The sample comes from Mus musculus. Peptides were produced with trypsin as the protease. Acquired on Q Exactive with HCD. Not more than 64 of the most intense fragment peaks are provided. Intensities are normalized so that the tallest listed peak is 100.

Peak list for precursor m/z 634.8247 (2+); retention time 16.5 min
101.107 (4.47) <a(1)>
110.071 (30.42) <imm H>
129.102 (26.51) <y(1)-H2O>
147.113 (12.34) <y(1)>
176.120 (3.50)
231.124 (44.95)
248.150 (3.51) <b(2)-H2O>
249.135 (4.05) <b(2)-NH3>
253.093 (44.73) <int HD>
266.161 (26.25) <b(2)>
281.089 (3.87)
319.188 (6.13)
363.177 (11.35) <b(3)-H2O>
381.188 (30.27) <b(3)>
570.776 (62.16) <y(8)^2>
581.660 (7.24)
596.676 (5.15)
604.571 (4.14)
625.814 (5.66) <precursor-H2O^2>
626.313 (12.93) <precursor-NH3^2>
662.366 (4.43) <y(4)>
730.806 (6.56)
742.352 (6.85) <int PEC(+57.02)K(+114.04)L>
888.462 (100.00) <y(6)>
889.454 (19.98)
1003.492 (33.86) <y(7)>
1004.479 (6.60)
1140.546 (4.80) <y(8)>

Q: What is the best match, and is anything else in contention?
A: KHDPEC(+57.02)K(+114.04)LK
Match confidence: 0.99

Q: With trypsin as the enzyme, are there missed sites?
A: 1 skipped, after K1.

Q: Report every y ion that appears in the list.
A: y1, y4, y6, y7 and y8.